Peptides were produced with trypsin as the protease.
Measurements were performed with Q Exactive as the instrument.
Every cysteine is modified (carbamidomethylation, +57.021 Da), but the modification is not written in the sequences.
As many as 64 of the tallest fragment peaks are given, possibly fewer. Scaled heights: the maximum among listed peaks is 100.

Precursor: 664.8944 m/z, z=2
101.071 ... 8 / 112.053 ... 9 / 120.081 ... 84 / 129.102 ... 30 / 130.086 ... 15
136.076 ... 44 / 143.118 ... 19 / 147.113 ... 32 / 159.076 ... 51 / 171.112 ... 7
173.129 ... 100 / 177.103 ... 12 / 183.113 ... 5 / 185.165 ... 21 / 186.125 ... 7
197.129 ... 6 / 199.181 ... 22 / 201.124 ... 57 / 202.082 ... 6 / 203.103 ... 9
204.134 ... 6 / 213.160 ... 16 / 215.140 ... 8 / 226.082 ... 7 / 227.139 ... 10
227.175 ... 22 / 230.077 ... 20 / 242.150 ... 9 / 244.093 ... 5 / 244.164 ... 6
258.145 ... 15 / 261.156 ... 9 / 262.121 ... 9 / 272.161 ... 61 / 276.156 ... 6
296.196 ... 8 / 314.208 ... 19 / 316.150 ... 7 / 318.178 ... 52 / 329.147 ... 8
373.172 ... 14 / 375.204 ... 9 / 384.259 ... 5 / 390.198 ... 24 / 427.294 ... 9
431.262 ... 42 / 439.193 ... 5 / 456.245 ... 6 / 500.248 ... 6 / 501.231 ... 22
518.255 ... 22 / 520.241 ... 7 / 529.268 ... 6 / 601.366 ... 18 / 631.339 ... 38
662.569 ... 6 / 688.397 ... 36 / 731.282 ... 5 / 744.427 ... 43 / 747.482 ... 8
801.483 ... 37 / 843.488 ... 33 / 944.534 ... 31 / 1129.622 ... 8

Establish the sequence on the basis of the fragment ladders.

The precursor is at m/z 664.8944, its charge is 2+, and its neutral mass is 1327.774 Da.

y-ion ladder, read starting at the C-terminus, from H2O plus a proton (19.018):
y1 147.113: +128.095 = K
y2 276.156: +129.043 = E
y3 390.198: +114.042 = N
y4 518.255: +128.057 = Q
y5 631.339: +113.084 = L/I
y6 744.427: +113.088 = L/I
y7 843.488: +99.061 = V
y8 944.534: +101.046 = T
The gap from the last y ion to the whole peptide (MH+) is 384.25, which corresponds to an open gap

b ladder from the N-terminus, baseline proton = 1.007:
b2 159.076: +158.069 = a gap consistent with A + S, or G + T
b3 272.161: +113.085 = L/I

b 272.161 plus y 944.534 differs from the neutral mass plus two protons by 113.09 = L/I

Partial sequence: <gap 158.069>LLTVLLQNEK. Any L could be I.

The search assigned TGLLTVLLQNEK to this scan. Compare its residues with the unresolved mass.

TG accounts for the 158.069 gap (calc. 158.069).
Total: 1327.771 Da calculated, 1327.774 Da from the precursor.

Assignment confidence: 0.99
What each peak is:
101.071,imm(Q)
129.102,y1-H2O
130.086,y1-NH3
147.113,y1
159.076,b2
244.164,a3
258.145,y2-H2O
272.161,b3
276.156,y2
296.196,internal-LTV-H2O
314.208,internal-LTV
373.172,y3-NH3
390.198,y3
427.294,internal-LLTV
500.248,y4-H2O
501.231,y4-NH3
518.255,y4
631.339,y5
744.427,y6
843.488,y7
944.534,y8
Another precursor seems to contribute: SIDNVLSGIIGGGK (2+), giving b2 201.124, y2 204.134, y3 261.156, b3 316.150, y4 318.178, y5 431.262, y7 601.366, y8 688.397, y9 801.483, y12 1129.622